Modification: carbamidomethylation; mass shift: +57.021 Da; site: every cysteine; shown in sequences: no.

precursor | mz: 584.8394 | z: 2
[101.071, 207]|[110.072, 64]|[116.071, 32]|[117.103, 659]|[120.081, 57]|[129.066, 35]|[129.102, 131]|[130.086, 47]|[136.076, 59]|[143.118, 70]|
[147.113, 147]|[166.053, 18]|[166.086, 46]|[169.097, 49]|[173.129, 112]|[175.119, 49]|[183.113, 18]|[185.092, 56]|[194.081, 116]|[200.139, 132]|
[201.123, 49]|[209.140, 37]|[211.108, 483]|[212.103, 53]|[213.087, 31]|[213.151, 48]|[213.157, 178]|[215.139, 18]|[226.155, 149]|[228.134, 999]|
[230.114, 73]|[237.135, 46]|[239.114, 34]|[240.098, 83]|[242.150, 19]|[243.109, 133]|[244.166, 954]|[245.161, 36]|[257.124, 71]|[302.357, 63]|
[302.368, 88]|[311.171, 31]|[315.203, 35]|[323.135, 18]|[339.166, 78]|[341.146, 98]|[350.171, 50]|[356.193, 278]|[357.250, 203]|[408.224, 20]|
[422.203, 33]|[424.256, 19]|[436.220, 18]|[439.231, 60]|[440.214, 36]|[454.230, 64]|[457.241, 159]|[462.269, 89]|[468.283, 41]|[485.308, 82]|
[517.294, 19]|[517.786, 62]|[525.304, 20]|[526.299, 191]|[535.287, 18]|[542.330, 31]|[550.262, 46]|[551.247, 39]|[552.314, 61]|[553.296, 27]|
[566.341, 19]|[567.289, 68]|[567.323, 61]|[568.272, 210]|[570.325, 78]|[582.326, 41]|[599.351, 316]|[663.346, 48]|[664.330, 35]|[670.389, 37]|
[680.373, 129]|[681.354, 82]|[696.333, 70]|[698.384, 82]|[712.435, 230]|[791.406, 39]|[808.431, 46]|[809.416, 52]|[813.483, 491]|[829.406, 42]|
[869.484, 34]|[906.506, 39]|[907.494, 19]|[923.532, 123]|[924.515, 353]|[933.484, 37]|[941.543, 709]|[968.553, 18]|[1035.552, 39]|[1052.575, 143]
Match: VQQTLNQLPK
Probability correct: 0.99
Elemental formula: C51H89N15O16; Calculated monoisotopic mass: 1167.6612 Da; Precursor error: +2.6 ppm; Bonds covered: 8 of 9; Residues whose order the peaks leave open: V1-Q2
Peak assignments:
y1 +K: 147.113
y2 +P: 244.166
y3 +L: 357.250
y4 +Q: 485.308
y5 +N: 599.351
y6 +L: 712.435
y7 +T: 813.483
y8 +Q: 941.543
b2 +VQ: 228.134
b3 +Q: 356.193
b4 +T: 457.241
b5 +L: 570.325
y1-H2O: 129.102
y1-NH3: 130.086
y2-H2O: 226.155
y4-NH3: 468.283
y5-NH3: 582.326
y8-H2O: 923.532
y8-NH3: 924.515
y8-H2O++: 462.269
y9-NH3: 1052.575
y9-H2O++: 526.299
b2-NH3: 211.108
b3-NH3: 339.166
b4-H2O: 439.231
b4-NH3: 440.214
b5-H2O: 552.314
b5-NH3: 553.296
b8-H2O: 907.494
a2: 200.139
a5: 542.330
int(QT-H2O): 212.103
int(TL): 215.139
int(QT): 230.114
int(QL): 242.150
int(NQ): 243.109
int(QQ): 257.124
immonium Q: 101.071

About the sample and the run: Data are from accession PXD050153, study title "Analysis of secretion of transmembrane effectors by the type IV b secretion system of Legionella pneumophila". The origin of the sample is Legionella pneumophila. Protein cleavage by trypsin. For these measurements the instrument was Q Exactive and fragmentation was done by HCD.